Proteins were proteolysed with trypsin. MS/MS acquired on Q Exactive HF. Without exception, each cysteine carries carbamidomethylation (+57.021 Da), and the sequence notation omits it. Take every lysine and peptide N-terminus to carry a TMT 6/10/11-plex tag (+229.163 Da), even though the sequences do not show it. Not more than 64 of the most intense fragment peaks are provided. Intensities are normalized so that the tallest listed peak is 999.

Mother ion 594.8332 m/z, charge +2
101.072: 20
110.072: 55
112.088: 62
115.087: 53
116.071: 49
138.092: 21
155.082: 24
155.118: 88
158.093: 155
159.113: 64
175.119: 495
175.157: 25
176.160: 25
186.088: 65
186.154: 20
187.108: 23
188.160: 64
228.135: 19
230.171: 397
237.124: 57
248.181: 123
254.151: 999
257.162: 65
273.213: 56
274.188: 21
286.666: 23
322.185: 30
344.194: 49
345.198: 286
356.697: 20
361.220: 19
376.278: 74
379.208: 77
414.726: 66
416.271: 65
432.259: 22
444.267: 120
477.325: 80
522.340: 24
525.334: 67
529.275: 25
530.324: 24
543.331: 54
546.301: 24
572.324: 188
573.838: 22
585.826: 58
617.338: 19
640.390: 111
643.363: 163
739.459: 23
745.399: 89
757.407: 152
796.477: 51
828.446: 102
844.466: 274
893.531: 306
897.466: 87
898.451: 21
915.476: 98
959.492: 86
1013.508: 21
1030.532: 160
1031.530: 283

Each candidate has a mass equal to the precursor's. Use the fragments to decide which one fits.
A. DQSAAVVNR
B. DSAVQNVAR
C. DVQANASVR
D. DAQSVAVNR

The answer is C. b and y ion matches: 3 for A, 3 for B, 15 for C and 3 for D.

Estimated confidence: 99%
Assignments:
ion	m/z
Q immonium	101.072
R-NH3 immonium	112.088
y1-NH3	158.093
y1	175.119
cleaved tag	230.171
y2-NH3	257.162
y2	274.188
y3-NH3	344.194
b1	345.198
y3	361.220
a2	416.271
y4	432.259
b2	444.267
y5-NH3	529.275
y5	546.301
b3	572.324
precursor-H2O++	585.826
y6	617.338
b4	643.363
y7	745.399
b5	757.407
b6	828.446
y8	844.466
b7-H2O	897.466
b7-NH3	898.451
b7	915.476